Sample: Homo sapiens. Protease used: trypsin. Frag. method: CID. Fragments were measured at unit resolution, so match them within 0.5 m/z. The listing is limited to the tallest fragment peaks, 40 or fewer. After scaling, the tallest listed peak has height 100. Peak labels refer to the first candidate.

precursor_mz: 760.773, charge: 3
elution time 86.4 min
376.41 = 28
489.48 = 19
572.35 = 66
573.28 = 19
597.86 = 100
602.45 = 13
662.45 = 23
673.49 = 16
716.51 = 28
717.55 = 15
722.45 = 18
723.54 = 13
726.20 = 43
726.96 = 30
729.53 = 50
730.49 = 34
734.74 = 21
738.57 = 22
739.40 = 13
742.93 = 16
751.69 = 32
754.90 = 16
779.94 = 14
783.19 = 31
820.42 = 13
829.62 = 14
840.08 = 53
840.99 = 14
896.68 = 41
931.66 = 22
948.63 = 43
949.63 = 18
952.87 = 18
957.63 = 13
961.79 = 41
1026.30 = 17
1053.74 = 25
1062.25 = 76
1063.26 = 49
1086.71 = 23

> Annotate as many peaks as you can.
376.41 [y(1)], 489.48 [y(2)], 597.86 [b(6)(2+)], 602.45 [y(3)], 662.45 [b(7)(2+)], 716.51 [y(4)], 717.55 [y(4) isotope], 722.45 [b(4)], 754.90 [prec-18(3+)], 779.94 [y(9)(2+)], 783.19 [b(9)(2+)], 829.62 [y(5)], 840.08 [b(10)(2+)], 896.68 [b(11)(2+)], 957.63 [y(6)], 961.79 [y(12)(2+)], 1086.71 [y(7)]

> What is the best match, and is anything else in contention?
{"[TMT6plex]-EAYEK[TMT6plex]DEQINLLK[TMT6plex]": "99%"}

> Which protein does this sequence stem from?
Golgin subfamily A member 4 (GOLGA4, Q13439), residues 1473 to 1485.

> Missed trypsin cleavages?
Yes, 1: after K5.